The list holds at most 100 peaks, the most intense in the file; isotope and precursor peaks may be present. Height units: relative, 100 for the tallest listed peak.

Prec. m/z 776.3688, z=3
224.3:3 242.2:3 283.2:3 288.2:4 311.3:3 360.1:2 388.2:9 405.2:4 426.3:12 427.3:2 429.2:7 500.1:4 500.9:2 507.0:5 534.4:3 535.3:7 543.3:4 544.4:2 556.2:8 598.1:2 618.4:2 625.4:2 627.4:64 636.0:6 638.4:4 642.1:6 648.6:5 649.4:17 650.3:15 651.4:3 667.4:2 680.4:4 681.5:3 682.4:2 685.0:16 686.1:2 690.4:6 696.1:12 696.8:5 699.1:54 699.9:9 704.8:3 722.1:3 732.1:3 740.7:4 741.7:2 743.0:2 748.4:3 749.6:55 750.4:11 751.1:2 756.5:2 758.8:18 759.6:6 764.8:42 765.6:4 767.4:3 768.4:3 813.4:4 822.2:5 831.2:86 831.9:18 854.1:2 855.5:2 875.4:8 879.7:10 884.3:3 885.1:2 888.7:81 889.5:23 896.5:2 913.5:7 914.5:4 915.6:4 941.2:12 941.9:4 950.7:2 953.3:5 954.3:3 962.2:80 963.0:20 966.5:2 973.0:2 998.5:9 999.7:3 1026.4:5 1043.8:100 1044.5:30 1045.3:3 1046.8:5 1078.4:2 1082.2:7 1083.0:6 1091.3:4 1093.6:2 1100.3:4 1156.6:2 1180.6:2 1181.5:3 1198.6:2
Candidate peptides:
#1 QLYFDYTPSTLGSSSHNPNAK 99%
Modified residues: none; Calculated mass: 2326.0866 Da; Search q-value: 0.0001
Annotation: 242.2 is b2+, 388.2 is b3-NH3+, 405.2 is b3+, 429.2 is y4+, 535.3 is b4-NH3+, 543.3 is y5+, 544.4 is y5+ 13C, 649.4 is b5-H2O+, 667.4 is b5+, 680.4 is y6+, 685.0 is b12-H2O++, 696.1 is y19+++, 699.1 is y14++, 749.6 is y15++, 767.4 is y7+, 813.4 is b6-NH3+, 831.2 is y16++, 879.7 is y17-H2O++ or y17-NH3++, 888.7 is y17++, 941.2 is y9+ or b17-H2O++, 962.2 is y18++, 998.5 is y10+ or b18++, 1043.8 is y19++

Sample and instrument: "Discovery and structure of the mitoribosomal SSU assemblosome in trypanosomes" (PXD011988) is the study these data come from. Species: Trypanosoma brucei brucei TREU927. Conditions of this sample: strain: TREU927; material: affinity-purified mitoribosomal small subunit assembly intermediate. The peptides result from digestion with trypsin. The experiment used LTQ Orbitrap Elite as its mass spectrometer. Low-resolution MS/MS; allow 0.5 m/z on fragment masses.